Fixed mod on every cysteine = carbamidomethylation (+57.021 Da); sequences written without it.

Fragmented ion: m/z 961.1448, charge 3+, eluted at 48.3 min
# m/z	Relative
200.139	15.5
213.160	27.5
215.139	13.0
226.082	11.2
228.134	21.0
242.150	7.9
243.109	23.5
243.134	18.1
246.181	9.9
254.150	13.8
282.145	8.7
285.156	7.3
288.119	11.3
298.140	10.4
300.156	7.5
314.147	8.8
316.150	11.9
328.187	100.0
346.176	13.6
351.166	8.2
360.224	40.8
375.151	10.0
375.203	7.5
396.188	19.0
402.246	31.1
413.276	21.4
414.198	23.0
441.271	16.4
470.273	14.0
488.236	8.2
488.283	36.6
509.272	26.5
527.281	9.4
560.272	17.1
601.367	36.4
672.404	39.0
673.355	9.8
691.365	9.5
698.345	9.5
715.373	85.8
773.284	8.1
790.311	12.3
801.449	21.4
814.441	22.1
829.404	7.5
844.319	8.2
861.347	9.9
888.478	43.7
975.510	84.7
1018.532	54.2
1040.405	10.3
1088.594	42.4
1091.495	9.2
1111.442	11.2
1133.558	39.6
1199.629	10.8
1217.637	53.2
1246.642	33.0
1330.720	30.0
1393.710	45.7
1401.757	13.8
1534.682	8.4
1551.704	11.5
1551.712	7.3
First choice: IVDISYGGDNGFNQAIELSSEALQNVK
Match confidence: 0.99
Other possibilities: n/a
Mods: none
Molecular formula: C125H197N33O45
Precursor error: -0.5 ppm
Explained intensity: 57%
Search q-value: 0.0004
Organism: Plasmodium falciparum
Precursor neutral mass: 2880.413 Da
Residues whose order the peaks leave open: I1-V2, S5-Y6, G7-G11, F12-Q14, V26-K27
Peak assignments:
  213.160 b2
  215.139 internal IE-CO
  242.150 internal LQ
  243.109 internal NQ
  243.134 internal IE
  246.181 y2
  288.119 internal SEA
  298.140 internal DIS-H2O
  314.147 internal NQA
  316.150 internal DIS
  328.187 b3
  360.224 y3
  375.151 internal SSEA
  413.276 a4
  441.271 b4
  470.273 y4-H2O
  488.283 y4
  601.367 y5
  672.404 y6
  673.355 b6-H2O
  691.365 b6
  801.449 y7
  888.478 y8
  975.510 y9
  1088.594 y10
  1091.495 b11
  1199.629 y11-H2O
  1217.637 y11
  1330.720 y12
  1401.757 y13
  1534.682 b15-NH3
  1551.704 b15
Likely co-fragmented peptide: EGINIFLDGFVPTDNLR, 2+, precursor 960.50. Ions: b3 300.156, y3 402.246, b4 414.198, b5 527.281, y6 715.373, y7 814.441, y9 1018.532, y10 1133.558, y11 1246.642, y12 1393.710

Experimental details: Sample source (organism): Plasmodium falciparum 3D7. Co-immunoprecipitation of HA-tagged PfMed31 from P. falciparum 3D7 parasites; bound proteins analysed by LC-MS/MS on a Q Exactive. Recorded for this sample: strain: 3D7; genotype: PfMed31 HA-tagged; treatment: bait: PfMed31-HA. The proteins had been digested by trypsin. Instrument of acquisition: Q Exactive.